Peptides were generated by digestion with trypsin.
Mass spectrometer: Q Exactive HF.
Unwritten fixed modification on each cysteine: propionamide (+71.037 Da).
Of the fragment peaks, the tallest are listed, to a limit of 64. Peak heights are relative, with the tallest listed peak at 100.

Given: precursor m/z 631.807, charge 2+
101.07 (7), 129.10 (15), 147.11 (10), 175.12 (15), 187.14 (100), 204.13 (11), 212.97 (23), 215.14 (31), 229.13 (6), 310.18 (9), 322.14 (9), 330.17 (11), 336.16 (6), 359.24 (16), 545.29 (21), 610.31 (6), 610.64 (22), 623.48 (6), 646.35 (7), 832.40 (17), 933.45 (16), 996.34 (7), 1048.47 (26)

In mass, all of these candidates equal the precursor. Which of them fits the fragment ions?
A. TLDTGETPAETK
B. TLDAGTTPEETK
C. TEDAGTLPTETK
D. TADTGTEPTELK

A, namely TLDTGETPAETK. b and y ions matched: 8 for A, 5 for B, 1 for C and 1 for D.

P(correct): 0.99
Identified fragments: y1-H2O at 129.10; y1 at 147.11; a2 at 187.14; b2 at 215.14; b3 at 330.17; y5 at 545.29; y6 at 646.35; y8 at 832.40; y9 at 933.45; y10 at 1048.47